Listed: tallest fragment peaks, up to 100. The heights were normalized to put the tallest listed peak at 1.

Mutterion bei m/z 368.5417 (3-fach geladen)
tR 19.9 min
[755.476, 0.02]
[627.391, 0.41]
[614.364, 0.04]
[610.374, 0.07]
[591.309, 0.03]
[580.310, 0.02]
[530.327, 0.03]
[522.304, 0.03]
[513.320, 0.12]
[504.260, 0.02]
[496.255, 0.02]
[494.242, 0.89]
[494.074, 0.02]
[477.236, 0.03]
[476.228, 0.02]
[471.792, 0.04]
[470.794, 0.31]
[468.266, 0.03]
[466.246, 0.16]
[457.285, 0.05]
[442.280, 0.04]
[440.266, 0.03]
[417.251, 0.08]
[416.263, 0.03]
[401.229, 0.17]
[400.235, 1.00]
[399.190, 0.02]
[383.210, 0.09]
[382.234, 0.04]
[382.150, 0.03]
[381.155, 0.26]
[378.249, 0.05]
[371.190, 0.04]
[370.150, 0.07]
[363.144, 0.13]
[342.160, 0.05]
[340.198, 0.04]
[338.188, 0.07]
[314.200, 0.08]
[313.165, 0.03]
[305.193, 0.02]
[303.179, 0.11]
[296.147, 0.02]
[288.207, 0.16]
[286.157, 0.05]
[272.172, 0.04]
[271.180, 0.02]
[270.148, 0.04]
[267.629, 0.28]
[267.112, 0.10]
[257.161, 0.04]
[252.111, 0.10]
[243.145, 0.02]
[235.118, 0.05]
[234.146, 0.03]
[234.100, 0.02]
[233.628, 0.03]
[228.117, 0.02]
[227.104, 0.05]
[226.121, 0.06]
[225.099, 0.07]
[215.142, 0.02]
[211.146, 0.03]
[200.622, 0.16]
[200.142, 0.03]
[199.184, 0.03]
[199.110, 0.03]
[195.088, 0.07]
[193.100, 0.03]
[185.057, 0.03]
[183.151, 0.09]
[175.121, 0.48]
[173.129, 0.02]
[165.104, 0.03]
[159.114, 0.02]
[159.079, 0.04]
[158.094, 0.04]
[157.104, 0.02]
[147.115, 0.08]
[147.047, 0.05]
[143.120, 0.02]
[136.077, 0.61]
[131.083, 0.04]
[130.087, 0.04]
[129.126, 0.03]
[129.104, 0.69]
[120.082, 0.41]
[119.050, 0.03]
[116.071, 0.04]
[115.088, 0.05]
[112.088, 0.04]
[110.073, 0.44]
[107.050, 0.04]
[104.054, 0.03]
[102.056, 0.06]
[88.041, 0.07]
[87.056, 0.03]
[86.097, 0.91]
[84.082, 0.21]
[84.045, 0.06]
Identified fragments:
175.121  y1
303.179  y2
400.235  y3
200.622  y3(2+)
513.320  y4
257.161  y4(2+)
610.374  y5
267.112  b2
381.155  b3
494.242  b4
296.147  b5(2+)
158.094  y1-17
286.157  y2-17
383.210  y3-17
363.144  b3-18
476.228  b4-18
466.246  a4
183.151  internal-LP-28
211.146  internal-LP
226.121  internal-PQ
84.045  imm. E-18
86.097  imm. L/I
87.056  imm. N
102.056  imm. E
110.073  imm. H
112.088  imm. R-17
Match: HENLPIPQR
Confidence: 0.99
Also possible: -
Modified residues: none | Elemental formula: C48H78N16O14 | Matched intensity: 49% | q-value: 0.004 | Precursor neutral mass: 1102.603 Da | Specificity: one end was not made by the enzyme

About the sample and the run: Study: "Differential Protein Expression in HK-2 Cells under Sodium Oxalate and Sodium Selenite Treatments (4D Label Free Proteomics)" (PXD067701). The material is from Homo sapiens. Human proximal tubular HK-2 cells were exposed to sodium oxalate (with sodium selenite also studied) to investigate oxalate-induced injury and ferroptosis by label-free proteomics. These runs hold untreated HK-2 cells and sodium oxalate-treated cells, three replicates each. Experimental condition: strain: HK-2; material: cells. The digesting enzyme was trypsin. The spectra come from Q Exactive, and fragmentation was by HCD.